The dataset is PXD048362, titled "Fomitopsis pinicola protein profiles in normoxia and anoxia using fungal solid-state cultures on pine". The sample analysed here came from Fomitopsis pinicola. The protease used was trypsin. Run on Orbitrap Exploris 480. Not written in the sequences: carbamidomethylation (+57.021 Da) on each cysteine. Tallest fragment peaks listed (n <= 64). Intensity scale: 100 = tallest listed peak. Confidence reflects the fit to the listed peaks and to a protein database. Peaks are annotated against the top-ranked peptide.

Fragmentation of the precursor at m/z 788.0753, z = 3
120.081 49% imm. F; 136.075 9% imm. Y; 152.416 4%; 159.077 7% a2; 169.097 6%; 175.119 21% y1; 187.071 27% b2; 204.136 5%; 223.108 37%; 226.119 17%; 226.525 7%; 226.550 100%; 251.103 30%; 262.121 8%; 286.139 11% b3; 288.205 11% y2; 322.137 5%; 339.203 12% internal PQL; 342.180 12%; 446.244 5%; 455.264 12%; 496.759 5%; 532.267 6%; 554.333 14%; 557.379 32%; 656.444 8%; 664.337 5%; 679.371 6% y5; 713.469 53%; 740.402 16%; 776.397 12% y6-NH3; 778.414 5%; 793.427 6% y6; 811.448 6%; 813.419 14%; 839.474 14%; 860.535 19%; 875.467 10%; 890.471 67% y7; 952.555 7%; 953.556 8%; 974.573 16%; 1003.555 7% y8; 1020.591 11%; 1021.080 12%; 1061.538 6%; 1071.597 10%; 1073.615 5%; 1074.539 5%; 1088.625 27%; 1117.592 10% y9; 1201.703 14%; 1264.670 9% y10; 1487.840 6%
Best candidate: DAVPQLIM(+15.99)DVFNLPNYEVLR
Assignment confidence: 99%
Mods: oxidation on M8
Theoretical neutral mass: 2361.2039 Da
Explained intensity: 31%
Backbone bonds with an ion: 10 of 19